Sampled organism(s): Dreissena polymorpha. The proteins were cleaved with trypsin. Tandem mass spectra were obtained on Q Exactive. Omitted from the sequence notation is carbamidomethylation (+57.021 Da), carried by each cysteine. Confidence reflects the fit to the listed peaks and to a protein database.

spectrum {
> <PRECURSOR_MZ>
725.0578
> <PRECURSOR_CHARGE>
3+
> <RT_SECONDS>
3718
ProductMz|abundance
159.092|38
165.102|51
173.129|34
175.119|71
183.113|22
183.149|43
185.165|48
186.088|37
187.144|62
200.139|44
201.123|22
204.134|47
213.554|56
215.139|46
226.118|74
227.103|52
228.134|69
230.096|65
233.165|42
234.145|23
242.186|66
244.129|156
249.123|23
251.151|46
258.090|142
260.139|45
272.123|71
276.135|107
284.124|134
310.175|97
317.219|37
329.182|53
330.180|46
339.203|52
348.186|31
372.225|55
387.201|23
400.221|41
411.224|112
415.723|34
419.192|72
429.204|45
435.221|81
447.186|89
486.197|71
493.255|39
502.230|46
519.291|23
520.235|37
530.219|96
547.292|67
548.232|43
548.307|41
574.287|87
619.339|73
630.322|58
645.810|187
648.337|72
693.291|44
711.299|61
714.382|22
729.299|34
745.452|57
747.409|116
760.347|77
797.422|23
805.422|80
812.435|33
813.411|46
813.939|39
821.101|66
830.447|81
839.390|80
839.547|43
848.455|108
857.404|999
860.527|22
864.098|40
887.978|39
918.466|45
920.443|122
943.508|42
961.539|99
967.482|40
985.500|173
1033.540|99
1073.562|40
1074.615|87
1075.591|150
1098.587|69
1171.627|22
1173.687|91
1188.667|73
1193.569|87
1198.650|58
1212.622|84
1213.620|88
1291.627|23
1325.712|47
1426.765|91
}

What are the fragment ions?
310.175 -> y2 +YK | 411.224 -> y3 +T | 574.287 -> y4 +Y | 760.347 -> y6 +GE | 857.404 -> y7 +P | 429.204 -> y7^2 | 985.500 -> y8 +K | 493.255 -> y8^2 | 1098.587 -> y9 +L | 1212.622 -> y10 +N | 1325.712 -> y11 +L | 1426.765 -> y12 +T | 813.939 -> y14^2 +TV | 244.129 -> b2 +KD | 400.221 -> b4 +GV | 547.292 -> b5 +F | 648.337 -> b6 +T | 747.409 -> b7 +V | 848.455 -> b8 +T | 961.539 -> b9 +L | 1075.591 -> b10 +N | 1188.667 -> b11 +L | 839.390 -> y7-H2O | 967.482 -> y8-H2O | 805.422 -> y14-NH3^2 | 226.118 -> b2-H2O | 227.103 -> b2-NH3 | 284.124 -> b3-NH3 | 630.322 -> b6-H2O | 830.447 -> b8-H2O | 415.723 -> b8-H2O^2 | 1171.627 -> b11-NH3 | 372.225 -> a4 | 519.291 -> a5 | 173.129 -> internal TV-CO | 183.113 -> internal TV-H2O | 187.144 -> internal TL-CO | 200.139 -> internal LN-CO | 201.123 -> internal TV | 215.139 -> internal TL | 228.134 -> internal LN | 242.186 -> internal LK | 249.123 -> internal FT | 272.123 -> internal DGV | 329.182 -> internal TLN | 419.192 -> internal DGVF | 447.186 -> internal PGEY | 548.232 -> internal PGEYT | 711.299 -> internal PGEYTY | 1213.620 -> y10+i

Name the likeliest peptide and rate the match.
KDGVFTVTLNLKPGEYTYK, almost certain, 99%

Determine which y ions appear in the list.
y2, y3, y4, y6, y7, y8, y9, y10, y11, y12 and y14.

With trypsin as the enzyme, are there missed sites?
The sequence shows 1: after K1.